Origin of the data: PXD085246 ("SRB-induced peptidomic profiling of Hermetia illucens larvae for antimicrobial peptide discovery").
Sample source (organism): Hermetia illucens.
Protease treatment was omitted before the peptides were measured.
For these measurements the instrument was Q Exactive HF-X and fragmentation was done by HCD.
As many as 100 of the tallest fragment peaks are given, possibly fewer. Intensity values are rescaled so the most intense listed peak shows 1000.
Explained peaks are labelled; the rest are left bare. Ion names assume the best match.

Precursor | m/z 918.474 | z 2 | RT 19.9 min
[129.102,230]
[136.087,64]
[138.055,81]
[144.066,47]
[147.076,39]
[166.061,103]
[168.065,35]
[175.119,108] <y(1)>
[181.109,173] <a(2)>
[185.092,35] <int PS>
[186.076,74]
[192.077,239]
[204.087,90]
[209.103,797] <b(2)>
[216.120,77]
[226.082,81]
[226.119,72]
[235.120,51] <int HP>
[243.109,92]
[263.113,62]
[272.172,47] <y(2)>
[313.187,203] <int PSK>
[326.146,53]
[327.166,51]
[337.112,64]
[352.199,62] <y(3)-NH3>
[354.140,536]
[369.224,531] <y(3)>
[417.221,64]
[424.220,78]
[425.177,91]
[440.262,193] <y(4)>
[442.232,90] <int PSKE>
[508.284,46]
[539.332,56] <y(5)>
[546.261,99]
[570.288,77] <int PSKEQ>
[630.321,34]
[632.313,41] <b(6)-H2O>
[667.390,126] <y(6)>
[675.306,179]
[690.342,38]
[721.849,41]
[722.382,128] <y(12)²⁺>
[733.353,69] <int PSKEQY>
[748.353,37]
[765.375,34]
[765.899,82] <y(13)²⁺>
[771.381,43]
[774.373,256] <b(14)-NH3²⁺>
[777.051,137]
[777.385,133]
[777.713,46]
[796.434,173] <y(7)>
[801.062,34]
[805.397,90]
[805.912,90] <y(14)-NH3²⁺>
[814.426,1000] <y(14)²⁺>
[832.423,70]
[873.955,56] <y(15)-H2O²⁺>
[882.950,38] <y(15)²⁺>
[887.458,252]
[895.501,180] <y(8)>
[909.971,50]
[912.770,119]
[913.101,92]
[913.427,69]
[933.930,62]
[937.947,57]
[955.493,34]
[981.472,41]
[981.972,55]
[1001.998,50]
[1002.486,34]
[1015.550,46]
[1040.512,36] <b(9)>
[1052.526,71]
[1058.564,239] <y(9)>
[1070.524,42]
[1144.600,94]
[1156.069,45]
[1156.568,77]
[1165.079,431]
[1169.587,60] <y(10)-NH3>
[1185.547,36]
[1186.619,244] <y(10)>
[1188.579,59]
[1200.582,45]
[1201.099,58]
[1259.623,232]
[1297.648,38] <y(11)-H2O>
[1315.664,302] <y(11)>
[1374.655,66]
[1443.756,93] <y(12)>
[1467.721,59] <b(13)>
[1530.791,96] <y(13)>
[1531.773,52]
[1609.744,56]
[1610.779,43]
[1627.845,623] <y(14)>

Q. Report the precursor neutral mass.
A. The value is 1834.933 Da, the product of (m/z − 1.00728) and 2.

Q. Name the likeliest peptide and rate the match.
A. AHPSKEQYVEQVAPPR (prob. 99%)

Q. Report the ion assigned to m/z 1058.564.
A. m/z 1058.564 is due to y(9), that is, the last 9 residues (YVEQVAPPR), charge 1+.

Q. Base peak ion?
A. m/z 814.426 is labelled y(14)²⁺, which refers to the last 14 residues (PSKEQYVEQVAPPR), charge 2+.

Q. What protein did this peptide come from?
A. Uncharacterized protein (HERILL_LOCUS5475, A0A7R8YSD0), residues 107 to 122.

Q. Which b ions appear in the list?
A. b2, b9 and b13.